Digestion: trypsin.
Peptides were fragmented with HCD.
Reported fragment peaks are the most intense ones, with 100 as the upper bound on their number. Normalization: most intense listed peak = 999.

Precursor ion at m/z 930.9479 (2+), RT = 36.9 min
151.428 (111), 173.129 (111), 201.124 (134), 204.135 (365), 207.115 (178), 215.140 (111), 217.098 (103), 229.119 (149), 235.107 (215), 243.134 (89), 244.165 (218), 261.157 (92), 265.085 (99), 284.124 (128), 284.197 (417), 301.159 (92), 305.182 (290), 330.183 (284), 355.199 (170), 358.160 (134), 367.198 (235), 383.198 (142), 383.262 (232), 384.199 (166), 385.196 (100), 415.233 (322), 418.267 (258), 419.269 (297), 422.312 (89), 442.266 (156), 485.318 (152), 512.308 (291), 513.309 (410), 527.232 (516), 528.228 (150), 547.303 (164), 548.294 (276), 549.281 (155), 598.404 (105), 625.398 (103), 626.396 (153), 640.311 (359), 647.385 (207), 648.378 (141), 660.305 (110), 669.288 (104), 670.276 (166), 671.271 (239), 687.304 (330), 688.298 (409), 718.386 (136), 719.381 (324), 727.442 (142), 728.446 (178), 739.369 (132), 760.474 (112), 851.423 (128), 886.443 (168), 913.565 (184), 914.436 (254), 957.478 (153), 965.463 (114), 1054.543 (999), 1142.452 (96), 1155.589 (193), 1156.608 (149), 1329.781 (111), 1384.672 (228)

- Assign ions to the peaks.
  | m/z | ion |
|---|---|
| 204.14 | y2 |
| 367.20 | y3 |
| 527.23 | y4 |
| 640.31 | y5 |
| 886.44 | y7 |
| 957.48 | y8 |
| 1054.54 | y9 |
| 1155.59 | y10 |
| 1384.67 | y12 |
| 235.11 | b2 |
| 217.10 | b2-H2O |
| 330.18 | b3-H2O |
| 688.30 | b6-H2O |
| 207.12 | a2 |
| 358.16 | internal-LED |
| 415.23 | internal-PAFV |

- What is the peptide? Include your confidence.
  FSLEDNTPAFVIC[+57.0215]YGK 0.99

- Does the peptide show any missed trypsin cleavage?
  Zero.

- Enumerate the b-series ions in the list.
  b2.

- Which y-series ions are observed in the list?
  y2, y3, y4, y5, y7, y8, y9, y10 and y12.